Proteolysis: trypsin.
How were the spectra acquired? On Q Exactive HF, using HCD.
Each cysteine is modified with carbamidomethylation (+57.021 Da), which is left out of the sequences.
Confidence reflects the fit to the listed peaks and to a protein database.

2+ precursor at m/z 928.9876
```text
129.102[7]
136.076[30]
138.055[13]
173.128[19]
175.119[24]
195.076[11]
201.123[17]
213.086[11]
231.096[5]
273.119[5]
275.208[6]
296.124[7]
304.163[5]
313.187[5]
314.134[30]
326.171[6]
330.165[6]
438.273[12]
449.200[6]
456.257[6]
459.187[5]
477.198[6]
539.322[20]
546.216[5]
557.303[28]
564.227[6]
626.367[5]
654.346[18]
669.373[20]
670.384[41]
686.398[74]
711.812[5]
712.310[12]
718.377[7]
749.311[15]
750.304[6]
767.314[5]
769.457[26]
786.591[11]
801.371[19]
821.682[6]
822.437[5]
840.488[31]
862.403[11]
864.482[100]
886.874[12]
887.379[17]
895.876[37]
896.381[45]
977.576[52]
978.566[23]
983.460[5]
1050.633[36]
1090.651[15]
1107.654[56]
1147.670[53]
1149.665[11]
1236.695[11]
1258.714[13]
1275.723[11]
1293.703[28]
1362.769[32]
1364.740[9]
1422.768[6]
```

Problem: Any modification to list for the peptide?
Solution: None to report.

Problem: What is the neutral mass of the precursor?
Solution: (m/z − 1.00728) × 2 = 1855.961 Da.

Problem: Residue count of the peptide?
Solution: A total of 16 residues.

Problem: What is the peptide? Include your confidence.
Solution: ETTYSQGILPIDTYKK, very strong

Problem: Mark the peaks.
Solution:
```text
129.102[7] y1-18
136.076[30] immonium Y
138.055[13] n/a
173.128[19] n/a
175.119[24] n/a
195.076[11] n/a
201.123[17] n/a
213.086[11] b2-18
231.096[5] b2
273.119[5] internal SQG
275.208[6] y2
296.124[7] n/a
304.163[5] n/a
313.187[5] n/a
314.134[30] b3-18
326.171[6] internal PID
330.165[6] internal IDT
438.273[12] y3
449.200[6] n/a
456.257[6] n/a
459.187[5] n/a
477.198[6] b4-18
539.322[20] y4
546.216[5] n/a
557.303[28] n/a
564.227[6] b5-18
626.367[5] n/a
654.346[18] y5
669.373[20] n/a
670.384[41] n/a
686.398[74] n/a
711.812[5] n/a
712.310[12] n/a
718.377[7] internal PIDTYK
749.311[15] b7-18
750.304[6] b7-17
767.314[5] b7
769.457[26] n/a
786.591[11] n/a
801.371[19] n/a
821.682[6] n/a
822.437[5] n/a
840.488[31] n/a
862.403[11] b8-18
864.482[100] y7
886.874[12] n/a
887.379[17] n/a
895.876[37] n/a
896.381[45] n/a
977.576[52] y8
978.566[23] n/a
983.460[5] n/a
1050.633[36] n/a
1090.651[15] y9
1107.654[56] n/a
1147.670[53] y10
1149.665[11] n/a
1236.695[11] n/a
1258.714[13] y11-17
1275.723[11] y11
1293.703[28] n/a
1362.769[32] y12
1364.740[9] n/a
1422.768[6] n/a
```